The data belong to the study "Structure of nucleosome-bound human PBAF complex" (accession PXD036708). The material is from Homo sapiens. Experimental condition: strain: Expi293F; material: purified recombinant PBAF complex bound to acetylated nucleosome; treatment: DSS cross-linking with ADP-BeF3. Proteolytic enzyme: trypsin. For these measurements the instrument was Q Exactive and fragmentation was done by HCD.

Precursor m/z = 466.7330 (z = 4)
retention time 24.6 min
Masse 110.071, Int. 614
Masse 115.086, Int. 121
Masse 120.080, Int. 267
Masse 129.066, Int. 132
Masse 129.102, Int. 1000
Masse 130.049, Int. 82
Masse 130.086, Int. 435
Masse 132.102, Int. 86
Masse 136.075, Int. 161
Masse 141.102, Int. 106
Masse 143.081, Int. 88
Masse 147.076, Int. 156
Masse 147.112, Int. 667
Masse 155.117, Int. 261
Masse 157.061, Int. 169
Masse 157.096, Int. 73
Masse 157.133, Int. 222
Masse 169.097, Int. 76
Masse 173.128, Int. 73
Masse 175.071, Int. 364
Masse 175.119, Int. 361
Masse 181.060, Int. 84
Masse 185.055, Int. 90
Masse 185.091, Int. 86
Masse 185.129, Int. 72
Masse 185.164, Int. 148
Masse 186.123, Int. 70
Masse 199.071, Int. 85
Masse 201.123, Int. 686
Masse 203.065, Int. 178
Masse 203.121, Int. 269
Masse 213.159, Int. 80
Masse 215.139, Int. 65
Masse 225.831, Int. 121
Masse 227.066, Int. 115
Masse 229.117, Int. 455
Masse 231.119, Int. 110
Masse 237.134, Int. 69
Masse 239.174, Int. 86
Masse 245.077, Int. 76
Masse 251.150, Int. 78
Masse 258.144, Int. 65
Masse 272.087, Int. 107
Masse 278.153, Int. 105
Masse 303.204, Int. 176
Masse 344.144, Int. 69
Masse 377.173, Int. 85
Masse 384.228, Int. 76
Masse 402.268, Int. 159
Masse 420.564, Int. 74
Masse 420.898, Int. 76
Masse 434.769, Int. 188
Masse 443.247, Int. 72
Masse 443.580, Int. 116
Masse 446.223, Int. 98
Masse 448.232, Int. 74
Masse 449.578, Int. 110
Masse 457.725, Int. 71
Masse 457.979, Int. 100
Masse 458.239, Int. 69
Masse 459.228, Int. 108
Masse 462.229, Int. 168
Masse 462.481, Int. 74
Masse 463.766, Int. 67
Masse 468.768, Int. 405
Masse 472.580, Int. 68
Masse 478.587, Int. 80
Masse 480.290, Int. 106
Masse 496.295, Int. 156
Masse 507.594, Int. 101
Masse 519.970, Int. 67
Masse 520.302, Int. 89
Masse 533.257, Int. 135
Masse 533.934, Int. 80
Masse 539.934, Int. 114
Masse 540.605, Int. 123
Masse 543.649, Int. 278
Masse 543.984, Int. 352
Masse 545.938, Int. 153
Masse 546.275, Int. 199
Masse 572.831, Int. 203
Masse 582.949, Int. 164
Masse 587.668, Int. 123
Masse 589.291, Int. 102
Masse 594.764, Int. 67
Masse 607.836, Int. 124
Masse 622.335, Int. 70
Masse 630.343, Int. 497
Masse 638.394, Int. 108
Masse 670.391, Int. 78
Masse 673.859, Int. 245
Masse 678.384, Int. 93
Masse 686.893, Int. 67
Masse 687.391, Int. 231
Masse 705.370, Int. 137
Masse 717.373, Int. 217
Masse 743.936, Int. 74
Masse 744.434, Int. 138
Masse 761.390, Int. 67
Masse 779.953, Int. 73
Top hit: VEDSSSN[Deamidated]GQAHIHVVGVK, firm, 99%
Formula: C78H126N24O29
Monoisotopic mass: 1862.9123 Da
Mass error: -5.0 ppm
Matched intensity: 41%
Protein match: AT-rich interactive domain-containing protein 2 (ARID2, Q68CP9)
Residues: 583-600
Neutral mass: 1862.903 Da
Residues the ladder does not order: V1-E2, G8-Q9, A10-I12, H13-V14, G16-V17
Interpreted peaks: y1+ 147.11; y3+ 303.20; y4+ 402.27; y6+ 638.39; y9++ 480.29; y11++ 572.83; y12++ 630.34; y12+++ 420.56; y13++ 673.86; y13+++ 449.58; y14++ 717.37; y14+++ 478.59; y15+++ 507.59; y16+++ 545.94; b2+ 229.12; b3+ 344.14; y1-H2O+ 129.10; y1-NH3+ 130.09; a2+ 201.12; precursor-H2O++++ 462.23; precursor-NH3++++ 462.48; H immonium 110.07; y12+++ M+1 420.90; y16+++ M+1 546.28